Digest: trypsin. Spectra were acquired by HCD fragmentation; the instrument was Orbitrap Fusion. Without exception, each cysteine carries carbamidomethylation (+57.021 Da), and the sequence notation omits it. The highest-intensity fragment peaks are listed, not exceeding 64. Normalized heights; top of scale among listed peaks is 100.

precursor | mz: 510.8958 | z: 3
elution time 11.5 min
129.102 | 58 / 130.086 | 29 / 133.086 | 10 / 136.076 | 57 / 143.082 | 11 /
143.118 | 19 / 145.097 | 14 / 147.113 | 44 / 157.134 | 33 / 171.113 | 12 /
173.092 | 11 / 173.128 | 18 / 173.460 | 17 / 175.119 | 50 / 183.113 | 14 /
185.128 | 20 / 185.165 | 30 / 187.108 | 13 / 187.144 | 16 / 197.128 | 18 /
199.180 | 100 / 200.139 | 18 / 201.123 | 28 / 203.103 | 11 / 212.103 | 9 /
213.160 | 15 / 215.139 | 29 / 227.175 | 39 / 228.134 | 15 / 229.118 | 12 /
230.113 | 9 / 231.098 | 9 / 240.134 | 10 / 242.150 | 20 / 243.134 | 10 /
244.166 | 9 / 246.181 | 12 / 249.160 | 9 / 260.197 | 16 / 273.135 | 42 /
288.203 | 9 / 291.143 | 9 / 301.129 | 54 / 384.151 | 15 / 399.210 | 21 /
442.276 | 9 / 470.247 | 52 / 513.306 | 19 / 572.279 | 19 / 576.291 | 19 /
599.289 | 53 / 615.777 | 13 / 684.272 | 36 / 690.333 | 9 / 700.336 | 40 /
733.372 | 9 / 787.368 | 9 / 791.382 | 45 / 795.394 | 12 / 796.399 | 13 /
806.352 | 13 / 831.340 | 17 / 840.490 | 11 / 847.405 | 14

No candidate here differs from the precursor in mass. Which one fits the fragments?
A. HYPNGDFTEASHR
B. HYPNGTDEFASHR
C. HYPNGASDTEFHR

A - HYPNGDFTEASHR.

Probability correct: 99%
Annotation:
* 136.076 = imm. Y
* 175.119 = y1
* 273.135 = a2
* 291.143 = y5-H2O++
* 301.129 = b2
* 384.151 = int. PNGD
* 399.210 = y3
* 470.247 = y4
* 599.289 = y5
* 615.777 = y11++
* 684.272 = b6
* 700.336 = y6
* 831.340 = b7
* 847.405 = y7